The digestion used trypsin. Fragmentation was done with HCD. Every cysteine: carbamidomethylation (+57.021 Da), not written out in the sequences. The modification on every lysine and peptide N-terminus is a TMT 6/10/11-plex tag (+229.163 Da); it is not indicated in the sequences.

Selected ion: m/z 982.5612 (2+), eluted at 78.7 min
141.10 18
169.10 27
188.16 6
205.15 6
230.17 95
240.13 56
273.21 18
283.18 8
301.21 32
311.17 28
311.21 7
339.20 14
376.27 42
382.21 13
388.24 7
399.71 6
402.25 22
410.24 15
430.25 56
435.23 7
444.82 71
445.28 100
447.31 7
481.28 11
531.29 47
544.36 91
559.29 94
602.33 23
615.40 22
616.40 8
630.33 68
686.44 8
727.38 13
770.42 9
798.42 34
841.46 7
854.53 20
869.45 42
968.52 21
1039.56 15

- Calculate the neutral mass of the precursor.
  (m/z − 1.00728) × 2 = 1963.108 Da.

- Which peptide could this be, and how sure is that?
  AEEAPAAVAAPAAAPAK (99%)

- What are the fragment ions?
  376.27: y1, 447.31: y2, 544.36: y3, 615.40: y4, 686.44: y5, 854.53: y7, 301.21: b1, 430.25: b2, 559.29: b3, 630.33: b4, 727.38: b5, 798.42: b6, 869.45: b7, 968.52: b8, 1039.56: b9, 273.21: a1, 402.25: a2, 531.29: a3, 602.33: a4, 770.42: a6, 841.46: a7, 141.10: int(AP-28), 169.10: int(AP), 240.13: int(APA), 311.17: int(APAA), 339.20: int(PAAV), 410.24: int(PAAVA), 481.28: int(PAAVAA), 230.17: tag ion, 616.40: y4 M+1

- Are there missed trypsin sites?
  No, none.

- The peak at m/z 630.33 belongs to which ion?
  The ion b4 accounts for m/z 630.33: the first 4 residues (AEEA), charge 1+.